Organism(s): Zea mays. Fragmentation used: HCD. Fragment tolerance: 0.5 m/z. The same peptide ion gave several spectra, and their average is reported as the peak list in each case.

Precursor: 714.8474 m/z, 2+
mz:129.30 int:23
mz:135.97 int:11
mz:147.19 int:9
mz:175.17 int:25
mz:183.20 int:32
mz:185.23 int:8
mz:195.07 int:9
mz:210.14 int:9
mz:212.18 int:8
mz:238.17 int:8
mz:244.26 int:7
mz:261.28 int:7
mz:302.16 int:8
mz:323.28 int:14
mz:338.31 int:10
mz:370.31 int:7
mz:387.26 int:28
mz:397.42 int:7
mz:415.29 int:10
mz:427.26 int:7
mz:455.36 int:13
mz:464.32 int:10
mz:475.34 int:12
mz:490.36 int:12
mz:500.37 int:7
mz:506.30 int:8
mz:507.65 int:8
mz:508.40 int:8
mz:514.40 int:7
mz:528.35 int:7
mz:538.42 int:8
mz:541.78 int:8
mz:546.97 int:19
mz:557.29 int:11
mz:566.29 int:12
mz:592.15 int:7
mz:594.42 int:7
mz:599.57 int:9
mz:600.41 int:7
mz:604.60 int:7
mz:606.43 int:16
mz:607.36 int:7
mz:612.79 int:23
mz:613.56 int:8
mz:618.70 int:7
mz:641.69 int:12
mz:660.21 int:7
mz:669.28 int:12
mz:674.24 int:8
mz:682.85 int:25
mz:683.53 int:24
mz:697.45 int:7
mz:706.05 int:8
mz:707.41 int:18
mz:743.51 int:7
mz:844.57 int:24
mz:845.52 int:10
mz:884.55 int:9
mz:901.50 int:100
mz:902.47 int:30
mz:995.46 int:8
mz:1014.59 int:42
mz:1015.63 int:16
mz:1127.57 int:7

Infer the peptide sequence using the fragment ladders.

The uncharged mass of the precursor at m/z 714.8474 (2+) is 1427.680 Da.

y fragments, read from the C-terminus, starting with one water and one proton (19.018):
y1 175.17: +156.15 = R
y2 338.31: +163.14 = Y
y3 475.34: +137.03 = H
y4 606.43: +131.09 = M
y5 707.41: +100.98 = T
y6 844.57: +137.16 = H
y7 901.50: +56.93 = G
y8 1014.59: +113.09 = L/I
y9 1127.57: +112.98 = L/I
Mass difference, last y ion to MH+: 301.12 = tentatively D + W, order unknown

Start at 1.007 (a proton) and follow the b series from the N-terminus:
b ion 302.16: +301.15 = tentatively D + W, order unknown
b ion 415.29: +113.13 = L/I
b ion 528.35: +113.06 = L/I

The steps fix (301.15 Da)LLGHTMHYR, where a mass stands for residues that they leave open. L is written for L/I.

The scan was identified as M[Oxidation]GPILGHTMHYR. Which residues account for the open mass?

M[Oxidation]GP weighs 301.110, for the gap of 301.15.
The peptide's calculated mass is 1427.680 Da.

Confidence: near certain
Peak annotations:
- 901.50: y7
- 1014.59: y8
- 902.47: y7 13C
- 387.26: a4
- 175.17: y1
- 844.57: y6
- 707.41: y5
- 1015.63: y8 13C
- 606.43: y4
- 641.69: y11++
- 475.34: y3
- 338.31: y2
- 415.29: b4
- 845.52: y6 13C
- 302.16: b3
- 706.05: parent-H2O++
- 500.37: a5
- 528.35: b5
- 397.42: b4-H2O
- 607.36: y4 13C
- 1127.57: y9